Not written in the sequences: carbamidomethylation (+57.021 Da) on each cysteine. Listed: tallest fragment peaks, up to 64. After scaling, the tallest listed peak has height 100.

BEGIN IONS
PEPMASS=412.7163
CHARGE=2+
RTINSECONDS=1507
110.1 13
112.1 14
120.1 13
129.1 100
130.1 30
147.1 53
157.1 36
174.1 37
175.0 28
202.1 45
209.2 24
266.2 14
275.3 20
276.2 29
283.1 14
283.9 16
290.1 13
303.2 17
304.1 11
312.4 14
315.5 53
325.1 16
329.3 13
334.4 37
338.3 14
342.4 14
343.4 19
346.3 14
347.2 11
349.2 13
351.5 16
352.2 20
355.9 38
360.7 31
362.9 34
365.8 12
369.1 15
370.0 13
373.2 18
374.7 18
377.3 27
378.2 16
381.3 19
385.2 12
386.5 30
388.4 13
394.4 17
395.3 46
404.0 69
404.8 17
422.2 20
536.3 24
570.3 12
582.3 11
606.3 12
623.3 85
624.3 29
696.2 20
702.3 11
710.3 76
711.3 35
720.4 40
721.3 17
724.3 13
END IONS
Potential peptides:
1. NSSNFKK [99%]
Modified residues: none; Formula: C35H57N11O12; Calculated mass: 823.4188 Da; Mass error: -0.9 ppm; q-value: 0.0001; From protein: Histone deacetylase 1 (Hdac1, O09106); Position in protein: 433-439; Residues whose order the peaks leave open: none
Peak annotations:
m/z 129.1: y(1)-H2O
m/z 623.3: y(5)
m/z 710.3: y(6)
m/z 404.0: precursor-H2O²⁺
m/z 147.1: y(1)
m/z 202.1: b(2)
m/z 355.9: y(6)²⁺
m/z 174.1: a(2)
m/z 711.3: y(6) 13C
m/z 624.3: y(5) 13C
m/z 536.3: y(4)
m/z 275.3: y(2)
m/z 422.2: y(3)
m/z 312.4: y(5)²⁺
m/z 120.1: immonium F
m/z 606.3: y(5)-NH3
m/z 385.2: b(4)-H2O

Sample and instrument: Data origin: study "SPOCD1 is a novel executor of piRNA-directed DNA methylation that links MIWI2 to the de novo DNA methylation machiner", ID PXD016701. Organism(s): Mus musculus. The sample: material: foetal testis; time: embryonic day 16.5; genotype: Spocd1 HA-tagged (Spocd1HA/+); treatment: benzonase; extract: anti-HA immunoprecipitation. Enzyme used for proteolysis: trypsin. Acquired on Orbitrap Fusion Lumos with HCD. Fragment m/z values are accurate only to about 0.5.